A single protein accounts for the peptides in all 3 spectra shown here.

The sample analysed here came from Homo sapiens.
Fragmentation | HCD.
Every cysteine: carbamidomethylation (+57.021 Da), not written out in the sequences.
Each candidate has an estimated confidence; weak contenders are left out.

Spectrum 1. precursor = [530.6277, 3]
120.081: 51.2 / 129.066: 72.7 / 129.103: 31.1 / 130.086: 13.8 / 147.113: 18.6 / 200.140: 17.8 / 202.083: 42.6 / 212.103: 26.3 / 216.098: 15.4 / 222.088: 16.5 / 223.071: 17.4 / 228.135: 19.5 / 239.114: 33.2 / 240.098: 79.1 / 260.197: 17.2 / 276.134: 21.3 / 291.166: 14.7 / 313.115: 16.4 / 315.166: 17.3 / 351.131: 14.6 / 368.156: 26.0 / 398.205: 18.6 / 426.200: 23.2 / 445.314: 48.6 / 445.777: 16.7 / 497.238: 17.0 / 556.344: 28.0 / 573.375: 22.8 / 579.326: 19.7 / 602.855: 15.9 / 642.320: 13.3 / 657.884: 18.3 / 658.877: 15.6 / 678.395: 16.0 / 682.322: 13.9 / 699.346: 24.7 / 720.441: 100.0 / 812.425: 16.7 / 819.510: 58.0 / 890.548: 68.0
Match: EQQSNIAVFQGKKI
Assignment confidence: 99%
Could also be: -
Identified fragments:
immonium F	120.08
int. NI-CO	200.14
int. SN	202.08
int. QS	216.10
int. NI	228.14
b(2)-H2O	240.10
y(2)	260.20
int. FQ	276.13
int. SNI	315.17
b(3)-H2O	368.16
y(4)	445.31
y(8)++	445.78
y(5)-NH3	556.34
y(5)	573.38
y(11)++	602.86
y(12)-H2O++	657.88
b(6)-H2O	682.32
y(6)	720.44
y(7)	819.51
y(8)	890.55

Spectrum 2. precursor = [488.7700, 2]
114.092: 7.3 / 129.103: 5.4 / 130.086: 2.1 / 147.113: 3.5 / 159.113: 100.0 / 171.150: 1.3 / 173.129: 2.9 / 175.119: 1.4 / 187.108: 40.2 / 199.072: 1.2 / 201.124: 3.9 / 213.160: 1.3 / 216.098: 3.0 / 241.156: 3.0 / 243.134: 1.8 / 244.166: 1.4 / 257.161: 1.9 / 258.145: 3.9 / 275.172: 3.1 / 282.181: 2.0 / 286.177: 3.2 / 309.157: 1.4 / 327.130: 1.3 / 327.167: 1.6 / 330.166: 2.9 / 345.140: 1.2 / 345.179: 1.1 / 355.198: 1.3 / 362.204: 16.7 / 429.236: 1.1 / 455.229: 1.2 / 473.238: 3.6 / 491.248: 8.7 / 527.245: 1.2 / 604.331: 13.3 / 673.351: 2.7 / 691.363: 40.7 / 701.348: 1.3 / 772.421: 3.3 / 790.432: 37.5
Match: SVVSLESQK
Assignment confidence: 99%
Could also be: -
Identified fragments:
y(1)-H2O	129.10
y(1)-NH3	130.09
y(1)	147.11
a(2)	159.11
int. SL-CO	173.13
b(2)	187.11
int. SL	201.12
int. SQ	216.10
int. LE	243.13
y(2)-H2O	257.16
y(2)-NH3	258.15
y(2)	275.17
b(3)	286.18
int. ESQ-H2O	327.13
int. SLE	330.17
int. ESQ	345.14
y(3)-NH3	345.18
b(4)-H2O	355.20
y(3)	362.20
int. VSLE	429.24
y(4)-H2O	473.24
y(4)	491.25
y(5)	604.33
y(6)-H2O	673.35
y(6)	691.36
y(7)-H2O	772.42
y(7)	790.43

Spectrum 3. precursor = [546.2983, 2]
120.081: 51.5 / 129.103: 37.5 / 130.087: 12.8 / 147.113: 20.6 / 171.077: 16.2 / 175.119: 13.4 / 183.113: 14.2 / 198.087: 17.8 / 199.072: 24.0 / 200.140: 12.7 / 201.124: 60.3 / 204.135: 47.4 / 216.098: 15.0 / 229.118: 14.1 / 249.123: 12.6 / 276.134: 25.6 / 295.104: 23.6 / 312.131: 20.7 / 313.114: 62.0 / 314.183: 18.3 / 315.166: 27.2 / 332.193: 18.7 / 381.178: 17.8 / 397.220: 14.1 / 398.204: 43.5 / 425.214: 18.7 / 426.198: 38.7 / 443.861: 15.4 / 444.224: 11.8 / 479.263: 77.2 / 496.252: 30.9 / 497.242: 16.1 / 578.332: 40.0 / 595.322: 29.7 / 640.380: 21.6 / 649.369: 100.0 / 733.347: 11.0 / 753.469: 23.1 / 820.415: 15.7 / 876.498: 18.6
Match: QSNIAVFQGK
Assignment confidence: 99%
Could also be: -
Identified fragments:
immonium F	120.08
y(1)-H2O	129.10
y(1)-NH3	130.09
y(1)	147.11
b(2)-H2O	198.09
b(2)-NH3	199.07
y(2)	204.14
b(2)	216.10
int. FQ	276.13
b(3)-H2O	312.13
b(3)-NH3	313.11
y(3)-H2O	314.18
y(3)-NH3	315.17
y(3)	332.19
b(4)-H2O	425.21
b(4)-NH3	426.20
y(4)	479.26
b(5)-H2O	496.25
b(5)-NH3	497.24
y(5)	578.33
b(6)-H2O	595.32
y(6)	649.37
y(8)	876.50

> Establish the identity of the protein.
Serum response factor-binding protein 1 (SRFBP1, Q8NEF9).

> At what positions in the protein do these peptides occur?
SVVSLESQK (212-220), EQQSNIAVFQGKKI (412-425), QSNIAVFQGK (414-423).

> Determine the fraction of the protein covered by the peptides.
Coverage by residue: 23 of 429 (5%).